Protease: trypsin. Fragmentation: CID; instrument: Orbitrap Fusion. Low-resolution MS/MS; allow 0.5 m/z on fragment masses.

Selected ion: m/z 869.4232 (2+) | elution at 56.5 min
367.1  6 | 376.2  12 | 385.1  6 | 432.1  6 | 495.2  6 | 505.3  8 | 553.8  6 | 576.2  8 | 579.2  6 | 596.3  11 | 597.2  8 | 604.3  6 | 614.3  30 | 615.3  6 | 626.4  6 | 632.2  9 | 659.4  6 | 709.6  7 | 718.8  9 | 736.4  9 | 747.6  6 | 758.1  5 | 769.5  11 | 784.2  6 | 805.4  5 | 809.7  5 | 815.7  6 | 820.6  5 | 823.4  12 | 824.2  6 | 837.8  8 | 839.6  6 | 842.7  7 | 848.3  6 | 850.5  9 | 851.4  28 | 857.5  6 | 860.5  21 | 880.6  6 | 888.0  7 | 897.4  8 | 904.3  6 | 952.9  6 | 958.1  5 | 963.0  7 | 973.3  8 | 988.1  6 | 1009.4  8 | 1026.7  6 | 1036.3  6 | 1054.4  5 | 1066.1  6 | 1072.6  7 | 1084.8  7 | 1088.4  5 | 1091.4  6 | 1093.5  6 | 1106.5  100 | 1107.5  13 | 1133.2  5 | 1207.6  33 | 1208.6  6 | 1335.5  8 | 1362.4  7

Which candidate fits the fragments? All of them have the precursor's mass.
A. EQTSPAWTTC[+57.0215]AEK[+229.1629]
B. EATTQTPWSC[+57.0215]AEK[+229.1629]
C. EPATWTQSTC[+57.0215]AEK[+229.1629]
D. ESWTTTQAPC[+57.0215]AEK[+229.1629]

B (EATTQTPWSC[+57.0215]AEK[+229.1629]).

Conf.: good
Assigned peaks: y1 (376.2), y3 (576.2), y4 (736.4), y5 (823.4), y6 (1009.4), y7 (1106.5), y7++ (553.8), y8 (1207.6), y9 (1335.5), y10++ (718.8), y11++ (769.5), b6 (632.2), b12 (1362.4), b4-H2O (385.1), b6-H2O (614.3), b8-H2O (897.4), precursor-H2O++ (860.5), y5 M+1 (824.2), y7 M+1 (1107.5), y8 M+1 (1208.6)